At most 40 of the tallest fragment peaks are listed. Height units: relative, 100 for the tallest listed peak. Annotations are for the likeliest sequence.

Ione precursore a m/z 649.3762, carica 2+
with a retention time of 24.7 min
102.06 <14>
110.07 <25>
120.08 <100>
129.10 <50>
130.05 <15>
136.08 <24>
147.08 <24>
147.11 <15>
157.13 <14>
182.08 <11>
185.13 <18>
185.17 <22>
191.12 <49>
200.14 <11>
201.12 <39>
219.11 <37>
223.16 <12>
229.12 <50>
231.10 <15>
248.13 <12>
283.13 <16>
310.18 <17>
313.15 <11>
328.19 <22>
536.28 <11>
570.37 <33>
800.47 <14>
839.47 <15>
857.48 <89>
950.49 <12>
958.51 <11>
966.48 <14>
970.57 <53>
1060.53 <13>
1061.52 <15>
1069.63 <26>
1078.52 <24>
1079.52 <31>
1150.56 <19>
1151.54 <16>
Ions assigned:
y1 +K	147.11
y5	570.37
y7 +TE	800.47
y8 +G	857.48
y9 +L	970.57
y10 +V	1069.63
b2 +EV	229.12
b3 +V	328.19
y1-H2O	129.10
y8-H2O	839.47
b3-H2O	310.18
a1	102.06
a2	201.12
Best hit: EVVLGTEPNIVK (almost certain, 99%)
Modified residues: none; Bond coverage: 6 of 11; Observed mass: 1296.738 Da

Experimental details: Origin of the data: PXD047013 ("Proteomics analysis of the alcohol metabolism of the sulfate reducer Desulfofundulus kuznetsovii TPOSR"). Species: Desulfofundulus sp. TPOSR. Peptides were produced with trypsin as the protease. Instrument = Orbitrap Exploris 480; fragmentation = HCD.